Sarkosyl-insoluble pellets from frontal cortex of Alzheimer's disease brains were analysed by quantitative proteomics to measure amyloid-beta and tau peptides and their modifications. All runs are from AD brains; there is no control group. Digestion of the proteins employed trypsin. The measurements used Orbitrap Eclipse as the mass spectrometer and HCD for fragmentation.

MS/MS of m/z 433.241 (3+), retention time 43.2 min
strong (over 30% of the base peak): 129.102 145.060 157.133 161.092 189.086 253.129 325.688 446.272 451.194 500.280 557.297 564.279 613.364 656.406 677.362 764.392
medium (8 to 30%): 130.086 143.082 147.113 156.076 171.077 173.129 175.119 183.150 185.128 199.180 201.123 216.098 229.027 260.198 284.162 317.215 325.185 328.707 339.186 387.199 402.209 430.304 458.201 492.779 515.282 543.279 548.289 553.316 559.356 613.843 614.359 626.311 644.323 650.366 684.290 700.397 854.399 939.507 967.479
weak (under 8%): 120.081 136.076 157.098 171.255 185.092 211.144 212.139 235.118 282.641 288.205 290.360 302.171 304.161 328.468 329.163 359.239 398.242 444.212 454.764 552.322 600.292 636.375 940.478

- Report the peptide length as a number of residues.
  Residues: 12.

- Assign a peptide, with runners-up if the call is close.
  1. ALEGRDPELGLK (99%)

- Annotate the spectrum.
  147.113 y1+, 260.198 y2+, 317.215 y3+, 430.304 y4+, 559.356 y5+, 656.406 y6+, 328.707 y6++, 492.779 y9++, 557.297 y10++, 613.843 y11++, 185.128 b2+, 129.102 y1-H2O+, 130.086 y1-NH3+, 548.289 y10-H2O++, 157.133 a2+, 458.201 EGRD internal

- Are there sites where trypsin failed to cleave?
  1 (after R5).

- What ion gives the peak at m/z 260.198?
  m/z 260.198 is assigned as y2+, that is, the last 2 residues (LK), charge 1+.

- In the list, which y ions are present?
  y1, y2, y3, y4, y5, y6, y9, y10 and y11.

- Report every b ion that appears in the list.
  b2.